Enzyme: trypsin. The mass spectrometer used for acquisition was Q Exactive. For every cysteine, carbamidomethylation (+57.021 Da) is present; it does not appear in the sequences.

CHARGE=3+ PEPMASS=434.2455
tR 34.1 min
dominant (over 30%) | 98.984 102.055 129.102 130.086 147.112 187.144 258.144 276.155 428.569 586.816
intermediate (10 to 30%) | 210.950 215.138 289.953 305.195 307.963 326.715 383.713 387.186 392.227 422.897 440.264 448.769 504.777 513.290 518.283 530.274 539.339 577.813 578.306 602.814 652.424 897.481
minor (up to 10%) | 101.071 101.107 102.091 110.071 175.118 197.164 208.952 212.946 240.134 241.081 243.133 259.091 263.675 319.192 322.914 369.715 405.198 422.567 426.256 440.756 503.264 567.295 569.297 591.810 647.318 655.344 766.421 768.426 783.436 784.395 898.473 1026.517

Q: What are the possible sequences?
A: KIRQQEIEEK - 0.99

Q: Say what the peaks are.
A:
m/z 101.071: imm Q
m/z 101.107: a1
m/z 102.055: imm E
m/z 129.102: y1-H2O
m/z 130.086: y1-NH3
m/z 147.112: y1
m/z 215.138: int EI-CO
m/z 241.081: int EE-H2O
m/z 243.133: int EI
m/z 258.144: y2-H2O
m/z 259.091: int EE
m/z 263.675: b4 2+
m/z 276.155: y2
m/z 319.192: b5-NH3 2+
m/z 383.713: b6-NH3 2+
m/z 387.186: y3-H2O
m/z 392.227: b6 2+
m/z 405.198: y3
m/z 428.569: parent-NH3 3+
m/z 448.769: b7 2+
m/z 504.777: b8-NH3 2+
m/z 513.290: b8 2+
m/z 518.283: y4
m/z 530.274: y8 2+
m/z 569.297: b9-NH3 2+
m/z 577.813: b9 2+
m/z 578.306: y9-NH3 2+
m/z 586.816: y9 2+
m/z 647.318: y5
m/z 766.421: b6-NH3

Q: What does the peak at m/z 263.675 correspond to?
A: m/z 263.675, ion b4 2+, the first 4 residues (KIRQ), charge 2+.

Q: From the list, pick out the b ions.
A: b4, b6, b7, b8 and b9.